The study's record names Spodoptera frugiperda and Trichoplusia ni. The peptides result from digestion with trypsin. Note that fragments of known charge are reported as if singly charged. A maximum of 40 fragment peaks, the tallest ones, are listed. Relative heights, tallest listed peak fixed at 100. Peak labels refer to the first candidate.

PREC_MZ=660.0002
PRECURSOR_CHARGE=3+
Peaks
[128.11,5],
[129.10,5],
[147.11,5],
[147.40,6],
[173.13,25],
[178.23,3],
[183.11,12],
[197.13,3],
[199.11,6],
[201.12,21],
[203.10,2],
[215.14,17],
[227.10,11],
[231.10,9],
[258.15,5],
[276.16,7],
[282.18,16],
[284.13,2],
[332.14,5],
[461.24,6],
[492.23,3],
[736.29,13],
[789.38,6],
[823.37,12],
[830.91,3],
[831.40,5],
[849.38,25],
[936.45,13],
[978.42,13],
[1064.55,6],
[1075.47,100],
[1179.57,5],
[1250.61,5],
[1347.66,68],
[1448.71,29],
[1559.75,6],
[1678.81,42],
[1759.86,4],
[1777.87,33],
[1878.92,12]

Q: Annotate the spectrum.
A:
147.11: y1 +K
276.16: y2 +E
203.10: y3^2+ +E
492.23: y4 +S
823.37: y7 +TET
936.45: y8 +L
1064.55: y9 +K
1179.57: y10 +D
1250.61: y11 +A
1347.66: y12 +P
1448.71: y13 +T
789.38: y14^2+ +E
1678.81: y15 +T
1777.87: y16 +V
1878.92: y17 +T
201.12: b2 +VT
129.10: y1-H2O
258.15: y2-H2O
1559.75: y14-H2O
831.40: y15-NH3^2+
1759.86: y16-H2O
183.11: b2-H2O
282.18: b3-H2O
173.13: a2
197.13: internal LT-H2O
199.11: internal TP
215.14: internal LT
231.10: internal TE
284.13: internal PAD
332.14: internal TET

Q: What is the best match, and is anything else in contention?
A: VTVTETPADKLTETSEEK - high, 99%

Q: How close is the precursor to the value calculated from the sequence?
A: With a calculated m/z of 660.0003, the error comes to -0.1 ppm.